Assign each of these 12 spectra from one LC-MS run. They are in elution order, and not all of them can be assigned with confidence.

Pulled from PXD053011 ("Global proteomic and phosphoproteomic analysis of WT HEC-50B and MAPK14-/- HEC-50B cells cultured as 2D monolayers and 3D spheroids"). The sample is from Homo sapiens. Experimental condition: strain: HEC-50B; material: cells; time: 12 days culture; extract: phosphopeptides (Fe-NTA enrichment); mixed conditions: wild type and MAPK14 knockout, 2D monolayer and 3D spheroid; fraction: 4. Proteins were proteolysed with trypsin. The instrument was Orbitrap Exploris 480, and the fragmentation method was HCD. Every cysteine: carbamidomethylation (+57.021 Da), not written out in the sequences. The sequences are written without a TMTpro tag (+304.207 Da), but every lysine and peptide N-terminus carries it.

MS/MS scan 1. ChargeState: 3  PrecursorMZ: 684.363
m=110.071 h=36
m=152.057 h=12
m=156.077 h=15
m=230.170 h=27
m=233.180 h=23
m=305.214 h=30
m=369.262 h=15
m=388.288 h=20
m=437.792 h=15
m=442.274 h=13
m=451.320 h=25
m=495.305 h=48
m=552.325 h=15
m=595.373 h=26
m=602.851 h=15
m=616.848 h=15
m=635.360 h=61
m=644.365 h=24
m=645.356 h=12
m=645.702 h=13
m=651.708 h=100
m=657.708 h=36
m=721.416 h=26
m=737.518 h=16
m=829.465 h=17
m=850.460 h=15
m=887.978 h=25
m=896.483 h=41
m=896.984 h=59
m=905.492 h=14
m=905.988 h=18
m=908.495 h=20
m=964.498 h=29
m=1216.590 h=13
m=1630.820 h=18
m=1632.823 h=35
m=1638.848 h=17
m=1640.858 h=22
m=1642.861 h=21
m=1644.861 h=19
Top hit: KHDNEGS(+79.97)GSK
Estimated confidence: 0.95
Lower-ranked matches: none found
Protein match: X-ray repair cross-complementing protein 6 (XRCC6, P12956)
Measured neutral mass: 2050.067 Da
Annotation: imm H 110.07, tag ion 305.21, b1²⁺ 369.26, b2²⁺ 437.79, y1 451.32, b3²⁺ 495.31, b4²⁺ 552.33, y3 595.37, b5²⁺ 616.85, b6²⁺ 645.36, precursor-H3PO4³⁺ 651.71, y5-H3PO4 721.42, b1 737.52, y6-H3PO4 850.46, y7-H3PO4 964.50, y9-H3PO4 1216.59

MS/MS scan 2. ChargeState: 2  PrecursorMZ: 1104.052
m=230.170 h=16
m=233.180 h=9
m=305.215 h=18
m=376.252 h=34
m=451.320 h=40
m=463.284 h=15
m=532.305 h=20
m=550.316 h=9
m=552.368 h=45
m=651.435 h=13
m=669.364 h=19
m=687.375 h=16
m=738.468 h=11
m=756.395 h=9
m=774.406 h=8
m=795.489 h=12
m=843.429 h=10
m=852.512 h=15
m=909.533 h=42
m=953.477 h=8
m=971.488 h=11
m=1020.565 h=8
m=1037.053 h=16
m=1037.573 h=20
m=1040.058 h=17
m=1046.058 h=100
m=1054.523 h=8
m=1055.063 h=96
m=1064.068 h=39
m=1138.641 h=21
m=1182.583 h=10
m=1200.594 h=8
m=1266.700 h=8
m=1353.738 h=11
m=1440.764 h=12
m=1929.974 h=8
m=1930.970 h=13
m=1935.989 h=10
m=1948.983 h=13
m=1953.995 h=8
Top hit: ASSHSS(+79.97)QTQGGGSVTK
Estimated confidence: 0.80
Lower-ranked matches: ASSHS(+79.97)SQTQGGGSVTK 0.20
Protein match: Prelamin-A/C (LMNA, P02545)
Measured neutral mass: 2206.089 Da
Annotation, assuming the first: tag ion 305.22, b1 376.25, y1 451.32, b2 463.28, b3-H2O 532.31, b3 550.32, y2 552.37, y3 651.44, b4-H2O 669.36, b4 687.38, y4 738.47, b5-H2O 756.40, b5 774.41, y5 795.49, b6-H3PO4 843.43, y6 852.51, y7 909.53, b7-H3PO4 971.49, y8-NH3 1020.57, precursor-H3PO4²⁺ 1055.06, y9 1138.64, b9-H3PO4 1200.59, y10 1266.70

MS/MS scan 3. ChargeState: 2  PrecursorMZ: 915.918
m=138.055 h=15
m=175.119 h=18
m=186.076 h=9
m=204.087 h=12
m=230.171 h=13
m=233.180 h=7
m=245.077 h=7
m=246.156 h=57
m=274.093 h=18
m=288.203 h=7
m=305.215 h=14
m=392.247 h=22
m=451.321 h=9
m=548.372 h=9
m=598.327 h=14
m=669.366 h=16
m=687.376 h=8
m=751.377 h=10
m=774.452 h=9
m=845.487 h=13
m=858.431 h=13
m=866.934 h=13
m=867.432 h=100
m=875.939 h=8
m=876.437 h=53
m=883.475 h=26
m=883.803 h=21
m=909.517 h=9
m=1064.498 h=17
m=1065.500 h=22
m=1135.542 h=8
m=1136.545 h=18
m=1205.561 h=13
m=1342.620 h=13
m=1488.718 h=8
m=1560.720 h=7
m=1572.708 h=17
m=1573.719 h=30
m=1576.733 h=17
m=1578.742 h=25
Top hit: SHS(+79.97)APSEVGFSDAR
Estimated confidence: 0.90
Lower-ranked matches: none found
Protein match: Leucine zipper protein 1 (LUZP1, Q86V48)
Measured neutral mass: 1829.821 Da
Annotation: y1 175.12, y2 246.16, tag ion 305.22, b1 392.25, b3-H3PO4 598.33, b4-H3PO4 669.37, y7 751.38, precursor-H3PO4²⁺ 866.93, y10 1064.50, y10 iso1 1065.50, y11 1135.54

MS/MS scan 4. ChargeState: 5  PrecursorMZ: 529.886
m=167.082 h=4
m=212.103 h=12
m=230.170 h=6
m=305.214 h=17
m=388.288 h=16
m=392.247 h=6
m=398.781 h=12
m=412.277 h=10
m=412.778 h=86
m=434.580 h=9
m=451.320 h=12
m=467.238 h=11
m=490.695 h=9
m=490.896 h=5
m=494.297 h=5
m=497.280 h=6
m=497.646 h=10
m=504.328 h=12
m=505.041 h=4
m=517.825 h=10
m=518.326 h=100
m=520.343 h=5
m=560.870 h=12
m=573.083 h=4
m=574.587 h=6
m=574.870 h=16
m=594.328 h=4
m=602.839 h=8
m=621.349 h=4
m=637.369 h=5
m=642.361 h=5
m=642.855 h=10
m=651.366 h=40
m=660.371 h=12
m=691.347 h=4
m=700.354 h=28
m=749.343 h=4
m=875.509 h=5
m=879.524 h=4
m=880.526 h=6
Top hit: SKPNLPSESRS(+79.97)RS(+79.97)K
Estimated confidence: 0.25
Lower-ranked matches: SKPNLPSES(+79.97)RSRS(+79.97)K 0.20; SKPNLPS(+79.97)ESRSRS(+79.97)K 0.15; SKPNLPSES(+79.97)RS(+79.97)RSK 0.10; another sequence or form 0.30
Measured neutral mass: 2644.394 Da
Annotation, assuming the first: internal-PN 212.10, tag ion 305.21, b1 392.25, b2²⁺ 412.78, y1 451.32, b4²⁺ 518.33, y2-H3PO4 520.34, b5²⁺ 574.87, y9-H3PO4²⁺ 700.35, y9²⁺ 749.34

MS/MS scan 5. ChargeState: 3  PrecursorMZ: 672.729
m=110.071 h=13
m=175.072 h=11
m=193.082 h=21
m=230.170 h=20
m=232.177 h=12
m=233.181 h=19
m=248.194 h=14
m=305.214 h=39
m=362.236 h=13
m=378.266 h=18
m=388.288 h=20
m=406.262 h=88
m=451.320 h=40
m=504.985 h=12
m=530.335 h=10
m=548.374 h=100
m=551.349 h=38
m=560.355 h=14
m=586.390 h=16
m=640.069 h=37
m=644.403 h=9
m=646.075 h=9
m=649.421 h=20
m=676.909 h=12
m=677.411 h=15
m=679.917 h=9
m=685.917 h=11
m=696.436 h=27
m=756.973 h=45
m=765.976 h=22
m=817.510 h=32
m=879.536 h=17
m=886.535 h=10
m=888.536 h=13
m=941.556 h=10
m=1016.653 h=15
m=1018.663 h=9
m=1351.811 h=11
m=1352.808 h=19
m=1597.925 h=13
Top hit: TPPKS(+79.97)PATPK
Estimated confidence: 0.99
Lower-ranked matches: none found
Protein match: Microtubule-associated protein 2 (MAP2, P11137)
Measured neutral mass: 2015.165 Da
Annotation: tag ion 305.21, a1 378.27, b1 406.26, y1 451.32, y2 548.37, b5-H3PO4²⁺ 551.35, precursor-H3PO4³⁺ 640.07, y3 649.42, b8-H3PO4²⁺ 685.92, y9-H3PO4²⁺ 756.97, y5 817.51, y6-H3PO4 886.54

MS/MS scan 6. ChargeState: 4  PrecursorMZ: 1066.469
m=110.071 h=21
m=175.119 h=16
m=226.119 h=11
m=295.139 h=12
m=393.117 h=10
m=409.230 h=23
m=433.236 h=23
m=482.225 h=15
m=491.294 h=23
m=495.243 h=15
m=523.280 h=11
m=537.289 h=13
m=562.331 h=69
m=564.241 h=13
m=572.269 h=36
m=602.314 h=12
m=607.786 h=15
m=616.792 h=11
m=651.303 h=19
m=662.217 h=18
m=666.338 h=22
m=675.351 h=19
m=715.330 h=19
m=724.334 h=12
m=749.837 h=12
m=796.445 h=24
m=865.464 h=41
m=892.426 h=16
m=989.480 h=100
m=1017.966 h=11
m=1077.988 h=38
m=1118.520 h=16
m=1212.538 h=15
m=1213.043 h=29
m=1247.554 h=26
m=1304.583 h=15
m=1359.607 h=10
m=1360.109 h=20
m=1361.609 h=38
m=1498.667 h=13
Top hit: WAPHS(+79.97)PTASQPQS(+79.97)PGDPTSLEEHGGEEPPEEQPHR
Estimated confidence: 0.75
Lower-ranked matches: WAPHS(+79.97)PTAS(+79.97)QPQSPGDPTSLEEHGGEEPPEEQPHR 0.10; WAPHS(+79.97)PT(+79.97)ASQPQSPGDPTSLEEHGGEEPPEEQPHR 0.10
Protein match: Isoform 4 of Microtubule cross-linking factor 1 (MTCL1, Q9Y4B5-4)
Measured neutral mass: 4261.847 Da
Annotation, assuming the first: imm H 110.07, y1 175.12, internal-QP 226.12, internal-PQS(+79.97) 393.12, y3 409.23, b5-H3PO4²⁺ 433.24, b5²⁺ 482.23, b1 491.29, y8²⁺ 495.24, y4 537.29, b2 562.33, b7-H2O²⁺ 572.27, b8-H2O²⁺ 607.79, b8²⁺ 616.79, b9-H2O²⁺ 651.30, internal-PQS(+79.97)PGD 662.22, y5 666.34, b10-H3PO4²⁺ 675.35, b10-H2O²⁺ 715.33, b10²⁺ 724.33, y13²⁺ 749.84, b4 796.45, b5-H3PO4 865.46, y7 892.43, y8 989.48, y19²⁺ 1077.99, y9 1118.52, y22²⁺ 1212.54, y22²⁺ iso1 1213.04, y10 1247.55, y11 1304.58, y25-H3PO4²⁺ 1359.61, y25-H3PO4²⁺ iso1 1360.11, y12 1361.61, y13 1498.67

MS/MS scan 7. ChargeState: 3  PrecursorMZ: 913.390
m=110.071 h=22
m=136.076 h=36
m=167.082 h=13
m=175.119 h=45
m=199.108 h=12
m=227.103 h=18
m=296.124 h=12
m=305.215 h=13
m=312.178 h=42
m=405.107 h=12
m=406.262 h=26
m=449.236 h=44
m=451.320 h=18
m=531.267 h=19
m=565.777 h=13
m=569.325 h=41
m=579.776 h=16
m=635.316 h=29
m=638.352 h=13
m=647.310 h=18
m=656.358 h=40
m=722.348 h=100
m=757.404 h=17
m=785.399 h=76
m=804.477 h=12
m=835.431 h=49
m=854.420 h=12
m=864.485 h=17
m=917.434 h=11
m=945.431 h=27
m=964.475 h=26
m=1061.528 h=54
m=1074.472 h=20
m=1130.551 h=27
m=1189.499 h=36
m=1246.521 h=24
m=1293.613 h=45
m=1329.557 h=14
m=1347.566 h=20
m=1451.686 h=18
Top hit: TYSECEDGTYS(+79.97)PEISWHHR
Estimated confidence: 0.99
Lower-ranked matches: none found
Protein match: Phosphatidylserine synthase 1 (PTDSS1, P48651)
Measured neutral mass: 2737.148 Da
Annotation: imm H 110.07, imm Y 136.08, y1 175.12, internal-PE-CO 199.11, internal-PE 227.10, tag ion 305.22, y2 312.18, internal-CED 405.11, b1 406.26, y3 449.24, y8²⁺ 531.27, y9-H3PO4²⁺ 565.78, b2 569.33, y4 635.32, b3-H2O 638.35, y10-H3PO4²⁺ 647.31, b3 656.36, y5 722.35, a4 757.40, b4 785.40, y6 835.43, a5 917.43, b5 945.43, y7 964.48, y8 1061.53, b6 1074.47, y9-H3PO4 1130.55, b7 1189.50, b8 1246.52, y10-H3PO4 1293.61, b9-H2O 1329.56, b9 1347.57, y12-H3PO4 1451.69

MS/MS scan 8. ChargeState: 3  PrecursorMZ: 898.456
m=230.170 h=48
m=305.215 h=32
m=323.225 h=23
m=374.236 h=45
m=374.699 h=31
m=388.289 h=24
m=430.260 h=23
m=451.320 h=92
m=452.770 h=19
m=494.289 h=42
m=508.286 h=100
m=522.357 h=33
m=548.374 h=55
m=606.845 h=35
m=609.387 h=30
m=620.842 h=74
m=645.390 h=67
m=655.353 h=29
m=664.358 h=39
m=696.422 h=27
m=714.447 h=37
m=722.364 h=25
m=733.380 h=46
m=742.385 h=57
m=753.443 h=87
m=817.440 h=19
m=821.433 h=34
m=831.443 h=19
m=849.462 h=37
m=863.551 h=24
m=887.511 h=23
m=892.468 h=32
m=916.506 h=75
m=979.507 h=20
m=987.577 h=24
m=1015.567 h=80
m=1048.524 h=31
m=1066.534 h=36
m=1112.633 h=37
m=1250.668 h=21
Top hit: TDNSVASSPSSAISTATPS(+79.97)PK
Estimated confidence: 0.85
Lower-ranked matches: another sequence or form 0.15
Protein match: Lysine-specific demethylase 6A (KDM6A, O15550)
Measured neutral mass: 2692.346 Da
Annotation: tag ion 305.22, y1 451.32, y7-H3PO4²⁺ 494.29, y2 548.37, y4-H3PO4 714.45, b4 722.36, b5 821.43, b6 892.47, b7 979.51, y7-H3PO4 987.58, b8-H2O 1048.52, b8 1066.53

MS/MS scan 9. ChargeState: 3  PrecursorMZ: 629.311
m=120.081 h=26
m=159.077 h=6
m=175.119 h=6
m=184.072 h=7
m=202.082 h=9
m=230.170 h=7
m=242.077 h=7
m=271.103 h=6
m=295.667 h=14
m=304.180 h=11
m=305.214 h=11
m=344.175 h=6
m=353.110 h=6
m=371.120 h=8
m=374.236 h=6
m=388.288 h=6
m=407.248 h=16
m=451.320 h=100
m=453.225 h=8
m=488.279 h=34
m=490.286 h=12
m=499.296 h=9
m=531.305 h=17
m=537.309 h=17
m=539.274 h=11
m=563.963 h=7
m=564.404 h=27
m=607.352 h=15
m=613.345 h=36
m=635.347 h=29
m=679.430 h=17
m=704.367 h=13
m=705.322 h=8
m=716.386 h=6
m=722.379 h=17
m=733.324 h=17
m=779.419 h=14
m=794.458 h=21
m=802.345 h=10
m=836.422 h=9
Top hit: S(+79.97)NFSNSADDIK
Estimated confidence: 0.99
Lower-ranked matches: none found
Protein match: Chromobox protein homolog 5 (CBX5, P45973)
Measured neutral mass: 1884.911 Da
Annotation: imm F 120.08, internal-SA 159.08, internal-SN-H2O 184.07, internal-SN 202.08, tag ion 305.21, y1 451.32, b2-H3PO4 488.28, y2 564.40, b3-H3PO4 635.35, y3 679.43, b4-H3PO4 722.38, b3 733.32, y4 794.46, b4-H2O 802.35, b5-H3PO4 836.42

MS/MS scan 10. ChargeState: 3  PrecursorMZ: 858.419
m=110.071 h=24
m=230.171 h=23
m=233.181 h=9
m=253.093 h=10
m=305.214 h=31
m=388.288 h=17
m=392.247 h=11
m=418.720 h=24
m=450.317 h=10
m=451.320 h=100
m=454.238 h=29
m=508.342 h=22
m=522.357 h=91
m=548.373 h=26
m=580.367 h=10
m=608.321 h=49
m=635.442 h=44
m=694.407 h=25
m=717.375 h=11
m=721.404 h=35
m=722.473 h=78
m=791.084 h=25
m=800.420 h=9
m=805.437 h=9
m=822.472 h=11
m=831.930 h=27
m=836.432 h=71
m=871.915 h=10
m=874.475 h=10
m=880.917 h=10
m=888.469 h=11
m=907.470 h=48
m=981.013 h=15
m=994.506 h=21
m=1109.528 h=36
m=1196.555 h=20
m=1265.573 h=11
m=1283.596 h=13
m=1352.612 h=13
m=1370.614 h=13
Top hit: SSELDASDSSSSS(+79.97)NLSLAK
Estimated confidence: 0.55
Lower-ranked matches: SSELDASDSSSS(+79.97)SNLSLAK 0.25; SSELDASDSSS(+79.97)SSNLSLAK 0.15
Protein match: MAP/microtubule affinity-regulating kinase 3 (MARK3, P27448)
Measured neutral mass: 2572.235 Da
Annotation, assuming the first: tag ion 305.21, b1 392.25, y1 451.32, y2 522.36, b3 608.32, y3 635.44, b4 721.40, y4 722.47, b5 836.43, b6 907.47, b7 994.51, b8 1109.53, b9 1196.56, b10-H2O 1265.57, b10 1283.60, b11-H2O 1352.61, b11 1370.61

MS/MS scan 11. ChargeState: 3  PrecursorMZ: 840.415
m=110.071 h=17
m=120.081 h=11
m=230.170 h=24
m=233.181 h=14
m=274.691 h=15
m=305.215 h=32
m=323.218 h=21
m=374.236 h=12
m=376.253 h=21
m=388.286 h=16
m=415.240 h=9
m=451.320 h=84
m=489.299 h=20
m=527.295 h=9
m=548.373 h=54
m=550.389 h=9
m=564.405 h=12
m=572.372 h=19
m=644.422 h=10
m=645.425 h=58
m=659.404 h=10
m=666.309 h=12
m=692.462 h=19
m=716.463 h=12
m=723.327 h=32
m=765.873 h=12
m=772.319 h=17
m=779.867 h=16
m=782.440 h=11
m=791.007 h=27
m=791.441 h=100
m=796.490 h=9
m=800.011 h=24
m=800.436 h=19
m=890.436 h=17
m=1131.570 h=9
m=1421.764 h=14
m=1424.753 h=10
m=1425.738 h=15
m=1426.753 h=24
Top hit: RTPS(+79.97)DDEEDNLFAPPK
Estimated confidence: 0.60
Lower-ranked matches: RT(+79.97)PSDDEEDNLFAPPK 0.40
Measured neutral mass: 2518.223 Da
Annotation, assuming the first: imm F 120.08, y2²⁺ 274.69, tag ion 305.22, y3²⁺ 323.22, y1 451.32, y2 548.37, y3 645.43, b9-H3PO4²⁺ 666.31, y4 716.46, b10-H3PO4²⁺ 723.33, b10²⁺ 772.32, b11-H3PO4²⁺ 779.87

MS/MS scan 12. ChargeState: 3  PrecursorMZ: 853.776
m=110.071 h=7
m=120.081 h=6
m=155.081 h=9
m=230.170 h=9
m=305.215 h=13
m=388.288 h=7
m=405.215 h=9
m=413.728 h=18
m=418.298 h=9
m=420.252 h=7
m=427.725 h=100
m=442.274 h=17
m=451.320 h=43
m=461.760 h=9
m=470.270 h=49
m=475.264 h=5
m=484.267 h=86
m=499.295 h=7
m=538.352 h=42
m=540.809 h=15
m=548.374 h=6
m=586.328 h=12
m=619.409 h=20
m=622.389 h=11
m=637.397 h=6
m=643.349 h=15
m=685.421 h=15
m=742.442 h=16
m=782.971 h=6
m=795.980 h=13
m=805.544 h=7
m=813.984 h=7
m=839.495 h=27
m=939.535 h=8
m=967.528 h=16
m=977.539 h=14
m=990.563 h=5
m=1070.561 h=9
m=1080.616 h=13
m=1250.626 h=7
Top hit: HGSGPNIILTGDSS(+79.97)PGFSK
Estimated confidence: 0.60
Lower-ranked matches: HGSGPNIILTGDS(+79.97)SPGFSK 0.25; HGSGPNIILT(+79.97)GDSSPGFSK 0.10
Protein match: CREB-regulated transcription coactivator 2 (CRTC2, Q53ET0)
Measured neutral mass: 2558.306 Da
Annotation, assuming the first: imm H 110.07, imm F 120.08, internal-GP 155.08, tag ion 305.22, y5²⁺ 420.25, b6²⁺ 427.73, b1 442.27, y1 451.32, b7-H2O²⁺ 475.26, b7²⁺ 484.27, b2 499.30, y2 538.35, b8²⁺ 540.81, b3 586.33, b4 643.35, y3 685.42, y4 742.44, y5 839.50, a7 939.54, b7 967.53, b8 1080.62